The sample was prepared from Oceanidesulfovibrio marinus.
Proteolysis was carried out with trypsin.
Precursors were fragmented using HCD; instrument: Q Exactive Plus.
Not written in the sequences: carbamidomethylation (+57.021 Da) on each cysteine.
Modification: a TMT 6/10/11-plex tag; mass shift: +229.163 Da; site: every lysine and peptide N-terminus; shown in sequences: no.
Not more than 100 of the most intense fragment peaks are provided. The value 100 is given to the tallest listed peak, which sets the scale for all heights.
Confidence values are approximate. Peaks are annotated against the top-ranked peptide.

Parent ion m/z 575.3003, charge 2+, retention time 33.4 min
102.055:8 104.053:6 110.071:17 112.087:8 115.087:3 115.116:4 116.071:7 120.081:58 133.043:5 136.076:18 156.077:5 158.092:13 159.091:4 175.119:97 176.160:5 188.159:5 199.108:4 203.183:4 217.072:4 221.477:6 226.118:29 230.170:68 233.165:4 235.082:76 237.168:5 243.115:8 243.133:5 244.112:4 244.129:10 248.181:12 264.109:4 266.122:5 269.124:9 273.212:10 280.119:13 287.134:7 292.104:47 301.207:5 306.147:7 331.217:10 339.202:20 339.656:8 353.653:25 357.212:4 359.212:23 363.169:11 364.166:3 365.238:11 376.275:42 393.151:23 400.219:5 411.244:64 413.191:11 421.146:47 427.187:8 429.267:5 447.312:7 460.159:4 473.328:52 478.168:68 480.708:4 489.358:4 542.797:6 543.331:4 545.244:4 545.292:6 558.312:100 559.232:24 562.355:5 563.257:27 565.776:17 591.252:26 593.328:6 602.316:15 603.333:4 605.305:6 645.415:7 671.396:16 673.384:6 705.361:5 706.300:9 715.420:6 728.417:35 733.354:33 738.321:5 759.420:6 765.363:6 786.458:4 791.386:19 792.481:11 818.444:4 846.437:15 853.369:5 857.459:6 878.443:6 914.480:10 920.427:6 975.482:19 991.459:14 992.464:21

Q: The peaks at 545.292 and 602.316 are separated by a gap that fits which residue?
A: The gap amounts to 57.024; the matching residue is glycine (G) at residue mass 57.021.

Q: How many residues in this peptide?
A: It has 7 residues.

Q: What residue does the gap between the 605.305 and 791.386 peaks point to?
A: The residue matching the gap of 186.081 is tryptophan (W), residue mass 186.079.

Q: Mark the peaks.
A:
175.119 y1
605.305 y5
791.386 y6
359.212 b1
545.292 b2
602.316 b3
733.354 b4
846.437 b5
975.482 b6
158.092 y1-17
287.134 y2-17
400.219 y3-17
331.217 a1
705.361 a4
818.444 a5
102.055 E immonium
104.053 M immonium
112.087 R-17 immonium
159.091 W immonium
230.170 intact tag

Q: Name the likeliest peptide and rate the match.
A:
1. EWGMLER - secure, 99%

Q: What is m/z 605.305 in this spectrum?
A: m/z 605.305 is identified as y5, representing the last 5 residues (GMLER), charge 1+.

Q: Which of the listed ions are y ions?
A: y1, y5 and y6.

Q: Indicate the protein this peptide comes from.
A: PLP-dependent lyase/thiolase (E8L03_10565, A0ABX6NIB1), residues 290 to 296; it is shared, with other genes numbering 1.

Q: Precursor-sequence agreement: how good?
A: The calculated value is m/z 575.2998, and the resulting error is +0.8 ppm.